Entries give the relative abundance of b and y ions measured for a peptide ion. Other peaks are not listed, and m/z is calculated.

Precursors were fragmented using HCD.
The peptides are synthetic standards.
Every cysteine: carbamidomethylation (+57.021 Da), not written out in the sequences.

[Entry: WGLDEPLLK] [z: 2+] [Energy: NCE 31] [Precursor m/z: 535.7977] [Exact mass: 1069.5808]
Peak               mz                 Relative intensity assignment
===========================================================================
1                  147.1128           29                 y1
2                  244.1080           41                 b2
3                  260.1969           21                 y2
4                  357.1921           5                  b3
5                  373.2809           3                  y3
6                  414.2473           4                  y7^2+
7                  470.3337           69                 y4
8                  472.2191           3                  b4
9                  599.3763           32                 y5
10                 714.4033           46                 y6
11                 811.3985           2                  b7
12                 827.4873           38                 y7
13                 884.5088           100                y8

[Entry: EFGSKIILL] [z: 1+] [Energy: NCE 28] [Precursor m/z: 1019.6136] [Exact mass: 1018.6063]
Peak               mz                 Relative intensity assignment
===========================================================================
1                  277.1183           2                  b2
2                  421.1718           15                 b4
3                  549.2667           22                 b5
4                  599.4490           6                  y5
5                  662.3508           100                b6
6                  743.5026           5                  y7
7                  775.4349           96                 b7
8                  888.5189           65                 b8

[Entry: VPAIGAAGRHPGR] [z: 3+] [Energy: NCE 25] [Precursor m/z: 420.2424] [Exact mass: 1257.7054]
Peak               mz                 Relative intensity assignment
===========================================================================
1                  197.1284           9                  b2
2                  268.1656           4                  b3
3                  411.2281           2                  y8^2+
4                  439.7388           43                 y9^2+
5                  496.2809           50                 y10^2+
6                  531.7994           100                y11^2+
7                  580.3258           70                 y12^2+

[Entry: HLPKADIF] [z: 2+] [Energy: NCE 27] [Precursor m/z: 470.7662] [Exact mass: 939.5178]
Peak               mz                 Relative intensity assignment
===========================================================================
1                  166.0863           18                 y1
2                  251.1503           90                 b2
3                  279.1703           7                  y2
4                  331.6847           29                 b6^2+
5                  388.2267           40                 b7^2+
6                  476.2980           2                  b4
7                  547.3351           4                  b5
8                  593.3293           2                  y5
9                  662.3621           15                 b6
10                 690.3821           100                y6
11                 775.4461           9                  b7
12                 803.4662           12                 y7

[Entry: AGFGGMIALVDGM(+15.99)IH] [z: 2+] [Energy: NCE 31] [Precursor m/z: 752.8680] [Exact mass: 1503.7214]
Peak               mz                 Relative intensity assignment
===========================================================================
1                  129.0659           2                  b2
2                  156.0768           39                 y1
3                  269.1608           18                 y2
4                  276.1343           7                  b3
5                  333.1557           9                  b4
6                  390.1772           16                 b5
7                  416.1962           11                 y3
8                  473.2177           46                 y4
9                  521.2177           45                 b6
10                 588.2446           50                 y5
11                 634.3018           17                 b7
12                 687.3130           65                 y6
13                 705.3389           14                 b8
14                 800.3971           57                 y7
15                 818.4229           6                  b9
16                 871.4342           100                y8
17                 917.4913           2                  b10
18                 984.5182           45                 y9
19                 1032.5183          2                  b11
20                 1115.5587          10                 y10
21                 1172.5802          11                 y11
22                 1229.6017          14                 y12

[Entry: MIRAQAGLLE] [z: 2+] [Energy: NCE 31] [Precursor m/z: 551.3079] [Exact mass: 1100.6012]
Peak               mz                 Relative intensity assignment
===========================================================================
1                  148.0604           29                 y1
2                  245.1318           3                  b2
3                  261.1445           38                 y2
4                  364.6972           7                  b7^2+
5                  401.2329           2                  b3
6                  421.2393           8                  b8^2+
7                  472.2701           1                  b4
8                  600.3286           6                  b5
9                  671.3657           6                  b6
10                 728.3872           32                 b7
11                 841.4713           100                b8
12                 857.4839           4                  y8
13                 954.5554           22                 b9

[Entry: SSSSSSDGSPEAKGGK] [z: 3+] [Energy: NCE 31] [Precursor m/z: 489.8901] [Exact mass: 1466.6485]
Peak               mz                 Relative intensity assignment
===========================================================================
1                  147.1128           3                  y1
2                  175.0713           54                 b2
3                  204.1343           3                  y2
4                  230.6475           5                  y5^2+
5                  261.1557           21                 y3
6                  262.1034           3                  b3
7                  343.6952           59                 y7^2+
8                  349.1354           2                  b4
9                  387.2112           5                  y8^2+
10                 389.2507           12                 y4
11                 415.7220           11                 y9^2+
12                 460.2878           22                 y5
13                 473.2354           12                 y10^2+
14                 516.7515           23                 y11^2+
15                 560.2675           34                 y12^2+
16                 589.3304           12                 y6
17                 603.7835           29                 y13^2+
18                 647.2995           42                 y14^2+
19                 686.3832           100                y7
20                 690.8155           9                  y15^2+
21                 773.4152           12                 y8
22                 830.4366           31                 y9
23                 945.4636           17                 y10
24                 1032.4956          12                 y11
25                 1119.5277          6                  y12